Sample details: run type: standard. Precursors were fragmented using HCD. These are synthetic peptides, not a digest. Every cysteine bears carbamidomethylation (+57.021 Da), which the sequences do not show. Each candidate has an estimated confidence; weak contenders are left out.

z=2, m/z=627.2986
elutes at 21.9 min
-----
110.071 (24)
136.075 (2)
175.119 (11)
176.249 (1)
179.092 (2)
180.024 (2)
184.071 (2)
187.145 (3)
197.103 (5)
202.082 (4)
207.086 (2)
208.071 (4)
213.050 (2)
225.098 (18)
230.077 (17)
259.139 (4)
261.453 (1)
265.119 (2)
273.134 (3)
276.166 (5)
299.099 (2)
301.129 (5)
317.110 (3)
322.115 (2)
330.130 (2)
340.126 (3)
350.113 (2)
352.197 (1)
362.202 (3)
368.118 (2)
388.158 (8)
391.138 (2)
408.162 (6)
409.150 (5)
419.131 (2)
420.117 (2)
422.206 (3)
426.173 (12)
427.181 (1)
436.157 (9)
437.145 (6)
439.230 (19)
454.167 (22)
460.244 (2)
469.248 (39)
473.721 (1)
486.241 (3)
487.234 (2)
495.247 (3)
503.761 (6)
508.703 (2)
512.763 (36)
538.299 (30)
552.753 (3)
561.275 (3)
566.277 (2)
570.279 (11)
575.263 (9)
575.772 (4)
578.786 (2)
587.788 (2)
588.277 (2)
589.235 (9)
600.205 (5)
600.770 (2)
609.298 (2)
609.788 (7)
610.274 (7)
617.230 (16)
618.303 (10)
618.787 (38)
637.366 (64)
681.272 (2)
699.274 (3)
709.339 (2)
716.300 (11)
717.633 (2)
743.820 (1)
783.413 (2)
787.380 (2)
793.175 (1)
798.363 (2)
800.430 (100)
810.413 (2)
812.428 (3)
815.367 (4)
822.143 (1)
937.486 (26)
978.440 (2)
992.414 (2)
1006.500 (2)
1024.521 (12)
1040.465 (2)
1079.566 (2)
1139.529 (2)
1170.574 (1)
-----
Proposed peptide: NDSHYVVYTR [near certain, 99%]
Elemental formula: C55H80N16O18
Observed mass: 1252.583 Da
Order not fixed by the main ion series: none
Marked peaks:
- y1, 175.119
- y2, 276.166
- y3, 439.230
- y4, 538.299
- y5, 637.366
- y6, 800.430
- y7, 937.486
- y7++, 469.248
- y8, 1024.521
- y8++, 512.763
- y9++, 570.279
- b2, 230.077
- b3, 317.110
- b4, 454.167
- b5, 617.230
- b6, 716.300
- b7, 815.367
- b8, 978.440
- y2-NH3, 259.139
- y3-NH3, 422.206
- y7-H2O++, 460.244
- y8-H2O++, 503.761
- y9-H2O++, 561.275
- b2-NH3, 213.050
- b3-H2O, 299.099
- b4-H2O, 436.157
- b4-NH3, 437.145
- b5-NH3, 600.205
- b6-NH3, 699.274
- a2, 202.082
- a4, 426.173
- a5, 589.235
- prec-NH3++, 618.787
- SH-CO internal, 197.103
- SH-H2O internal, 207.086
- SH internal, 225.098
- YT internal, 265.119
- HY-CO internal, 273.134
- HY internal, 301.129
- DSH-H2O internal, 322.115
- DSH internal, 340.126
- SHY internal, 388.158
- H immonium, 110.071
- Y immonium, 136.075